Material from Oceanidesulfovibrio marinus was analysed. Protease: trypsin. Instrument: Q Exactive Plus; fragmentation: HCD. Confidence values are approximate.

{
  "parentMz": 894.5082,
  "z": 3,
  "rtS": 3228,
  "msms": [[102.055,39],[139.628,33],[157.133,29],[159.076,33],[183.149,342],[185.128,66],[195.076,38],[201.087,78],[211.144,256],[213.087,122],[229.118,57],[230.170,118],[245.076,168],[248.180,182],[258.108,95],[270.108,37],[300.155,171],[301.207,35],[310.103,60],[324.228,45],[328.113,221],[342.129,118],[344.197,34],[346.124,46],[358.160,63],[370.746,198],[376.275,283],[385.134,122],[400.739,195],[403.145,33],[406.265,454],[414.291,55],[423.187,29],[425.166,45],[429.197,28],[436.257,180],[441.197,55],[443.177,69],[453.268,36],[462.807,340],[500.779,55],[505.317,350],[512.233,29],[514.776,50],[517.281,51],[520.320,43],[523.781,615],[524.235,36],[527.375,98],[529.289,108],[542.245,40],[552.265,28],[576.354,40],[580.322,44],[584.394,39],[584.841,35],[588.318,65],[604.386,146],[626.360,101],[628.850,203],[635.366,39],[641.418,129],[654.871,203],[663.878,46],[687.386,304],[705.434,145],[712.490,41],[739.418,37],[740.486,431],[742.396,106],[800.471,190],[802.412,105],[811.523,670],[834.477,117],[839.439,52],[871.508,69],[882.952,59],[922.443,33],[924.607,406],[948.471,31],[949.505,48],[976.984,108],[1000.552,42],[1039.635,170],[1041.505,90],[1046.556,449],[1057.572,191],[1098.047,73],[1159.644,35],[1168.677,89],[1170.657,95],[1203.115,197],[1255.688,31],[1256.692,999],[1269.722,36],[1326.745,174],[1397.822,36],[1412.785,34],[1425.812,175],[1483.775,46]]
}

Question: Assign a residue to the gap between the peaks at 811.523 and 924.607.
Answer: The separation is 113.084, consistent with leucine or isoleucine (L/I) at residue mass 113.084.

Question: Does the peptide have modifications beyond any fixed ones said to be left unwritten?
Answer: Yes, a TMT 6/10/11-plex tag on the N-terminus and a TMT 6/10/11-plex tag on K22.

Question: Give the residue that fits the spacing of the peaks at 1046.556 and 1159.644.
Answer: The match is leucine or isoleucine (L/I): gap 113.088, residue mass 113.084.

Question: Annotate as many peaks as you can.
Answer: y9+ 1256.692, b7+ 811.523, y7++ 523.781, y7+ 1046.556, b6+ 740.486, b8+ 924.607, y2+ 505.317, int(PL-CO) 183.149, y1+ 376.275, int(PL) 211.144, int(DET-H2O) 328.113, y9++ 628.850, b13+ 1425.812, b12+ 1326.745, int(AID) 300.155, b9+ 1039.635, int(DE) 245.076, y3+ 604.386, y4+ 705.434, b5+ 641.418, int(PD) 213.087, tag ion 230.170, int(PDE) 342.129, y5+ 834.477, b3+ 527.375, b10+ 1168.677, int(PDET) 443.177, int(AI) 185.128, int(IDE) 358.160, int(ID) 229.118, b2+ 414.291, y7-H2O++ 514.776, y6+ 949.505, int(DET) 346.124, y8++ 580.322, a6+ 712.490, int(PDETV) 542.245, b4+ 584.394, E immonium 102.055, b11+ 1269.722, a13+ 1397.822, b1+ 301.207, y8+ 1159.644, y11+ 1412.785, int(DETG) 403.145, int(TG) 159.076, int(AI-CO) 157.133, int(PLPDE) 552.265, int(AIDE) 429.197

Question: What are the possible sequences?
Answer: [TMT6plex]-ALLGGVAIDETGVPLPDETVEK[TMT6plex], probability 0.99

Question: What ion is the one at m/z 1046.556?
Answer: The peak at m/z 1046.556 is y7+: the last 7 residues (PDETVEK), charge 1+.

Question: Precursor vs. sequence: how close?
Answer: From the calculated m/z, 894.5053, an error of +3.2 ppm follows.

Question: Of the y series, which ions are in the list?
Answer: y1, y2, y3, y4, y5, y6, y7, y8, y9 and y11.